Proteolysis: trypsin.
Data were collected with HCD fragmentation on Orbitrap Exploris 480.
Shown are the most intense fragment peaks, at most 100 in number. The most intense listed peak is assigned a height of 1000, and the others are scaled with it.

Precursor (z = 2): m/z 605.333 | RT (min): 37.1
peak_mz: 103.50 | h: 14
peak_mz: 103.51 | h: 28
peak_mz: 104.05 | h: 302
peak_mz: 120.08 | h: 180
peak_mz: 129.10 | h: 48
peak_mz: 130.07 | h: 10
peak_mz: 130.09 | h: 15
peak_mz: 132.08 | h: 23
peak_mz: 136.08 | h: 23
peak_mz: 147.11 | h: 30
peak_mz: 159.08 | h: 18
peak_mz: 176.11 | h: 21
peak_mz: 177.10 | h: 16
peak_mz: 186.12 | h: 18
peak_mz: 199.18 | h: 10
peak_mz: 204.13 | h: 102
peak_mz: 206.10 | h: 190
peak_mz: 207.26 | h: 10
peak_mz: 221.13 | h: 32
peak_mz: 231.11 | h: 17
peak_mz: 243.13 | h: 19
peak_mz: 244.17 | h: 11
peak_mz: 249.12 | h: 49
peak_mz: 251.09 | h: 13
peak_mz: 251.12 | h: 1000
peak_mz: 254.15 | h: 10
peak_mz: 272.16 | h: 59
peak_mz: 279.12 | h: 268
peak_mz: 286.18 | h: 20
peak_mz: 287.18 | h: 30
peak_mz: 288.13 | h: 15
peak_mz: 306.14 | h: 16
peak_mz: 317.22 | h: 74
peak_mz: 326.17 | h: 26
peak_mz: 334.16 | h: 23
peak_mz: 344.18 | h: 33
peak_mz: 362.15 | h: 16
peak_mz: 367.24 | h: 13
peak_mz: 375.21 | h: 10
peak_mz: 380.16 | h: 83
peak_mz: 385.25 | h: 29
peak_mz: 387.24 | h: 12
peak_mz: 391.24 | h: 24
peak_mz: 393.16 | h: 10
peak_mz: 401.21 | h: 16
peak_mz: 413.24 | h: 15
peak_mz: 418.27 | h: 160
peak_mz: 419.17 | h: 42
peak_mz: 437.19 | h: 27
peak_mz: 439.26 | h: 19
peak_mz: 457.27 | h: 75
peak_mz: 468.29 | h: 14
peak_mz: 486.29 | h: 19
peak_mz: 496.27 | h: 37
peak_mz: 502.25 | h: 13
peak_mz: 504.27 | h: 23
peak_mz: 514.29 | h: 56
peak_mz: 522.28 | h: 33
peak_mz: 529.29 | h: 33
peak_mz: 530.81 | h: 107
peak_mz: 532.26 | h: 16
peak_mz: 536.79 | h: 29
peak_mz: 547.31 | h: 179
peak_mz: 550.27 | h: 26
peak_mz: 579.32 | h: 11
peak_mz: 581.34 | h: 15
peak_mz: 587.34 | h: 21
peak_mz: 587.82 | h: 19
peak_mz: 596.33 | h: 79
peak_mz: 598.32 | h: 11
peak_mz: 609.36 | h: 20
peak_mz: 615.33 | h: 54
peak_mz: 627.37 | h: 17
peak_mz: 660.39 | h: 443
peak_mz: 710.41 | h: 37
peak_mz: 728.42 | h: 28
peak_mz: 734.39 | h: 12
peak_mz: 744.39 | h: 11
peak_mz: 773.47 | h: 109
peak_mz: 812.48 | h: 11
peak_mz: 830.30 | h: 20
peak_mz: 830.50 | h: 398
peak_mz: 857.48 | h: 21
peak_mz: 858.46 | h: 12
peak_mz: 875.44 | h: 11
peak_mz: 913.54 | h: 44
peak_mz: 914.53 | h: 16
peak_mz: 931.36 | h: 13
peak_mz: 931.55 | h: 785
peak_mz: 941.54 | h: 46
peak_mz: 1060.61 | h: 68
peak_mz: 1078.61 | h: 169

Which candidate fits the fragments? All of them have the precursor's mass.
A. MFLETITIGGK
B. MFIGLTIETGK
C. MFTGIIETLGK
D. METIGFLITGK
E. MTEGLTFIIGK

C - MFTGIIETLGK. Matched b and y fragment ions: 5 for A, 6 for B, 15 for C, 4 for D and 4 for E.

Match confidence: confident, 99%
Labelled peaks: 147.11 [y1] | 204.13 [y2] | 317.22 [y3] | 418.27 [y4] | 547.31 [y5] | 660.39 [y6] | 773.47 [y7] | 387.24 [y7++] | 830.50 [y8] | 931.55 [y9] | 1078.61 [y10] | 279.12 [b2] | 380.16 [b3] | 437.19 [b4] | 550.27 [b5] | 129.10 [y1-H2O] | 130.09 [y1-NH3] | 186.12 [y2-H2O] | 529.29 [y5-H2O] | 812.48 [y8-H2O] | 913.54 [y9-H2O] | 457.27 [y9-H2O++] | 1060.61 [y10-H2O] | 530.81 [y10-H2O++] | 362.15 [b3-H2O] | 419.17 [b4-H2O] | 532.26 [b5-H2O] | 251.12 [a2] | 522.28 [a5] | 596.33 [precursor-H2O++] | 159.08 [TG internal] | 221.13 [FT-CO internal] | 231.11 [FT-H2O internal] | 243.13 [IE internal] | 249.12 [FT internal] | 254.15 [TGI-H2O internal] | 272.16 [TGI internal] | 288.13 [FTG-H2O internal] | 306.14 [FTG internal] | 326.17 [IET-H2O internal] | 344.18 [IET internal] | 385.25 [TGII internal] | 401.21 [ETLG internal] | 413.24 [GIIE internal] | 104.05 [Imm-M] | 120.08 [Imm-F]